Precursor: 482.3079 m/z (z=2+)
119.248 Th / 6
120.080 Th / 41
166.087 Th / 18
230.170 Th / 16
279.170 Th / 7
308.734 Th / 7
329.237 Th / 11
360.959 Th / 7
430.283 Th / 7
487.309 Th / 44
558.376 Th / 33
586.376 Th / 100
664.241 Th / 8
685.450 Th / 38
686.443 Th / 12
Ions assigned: y1 (166.087); y2 (279.170); b1 (329.237); b2 (430.283); b3 (487.309); b4 (586.376); b5 (685.450); immonium F (120.080); whole tag (230.170)
Best match: (tmt)-VTGVVLF
Conf.: 0.99
PTMs: a TMT 6/10/11-plex tag on the N-terminus | Elemental formula: C44[13C]4H79N8[15N]O11 | Precursor mass error: +0.9 ppm | Cleavages seen: 6 of 6 | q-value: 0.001 | Taxon: Homo sapiens

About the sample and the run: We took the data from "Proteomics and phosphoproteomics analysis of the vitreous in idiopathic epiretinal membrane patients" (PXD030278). Source species: Homo sapiens. Sample details: material: vitreous humor. Proteins were digested with trypsin. Fragment spectra were generated by HCD and measured on Orbitrap Exploris 480.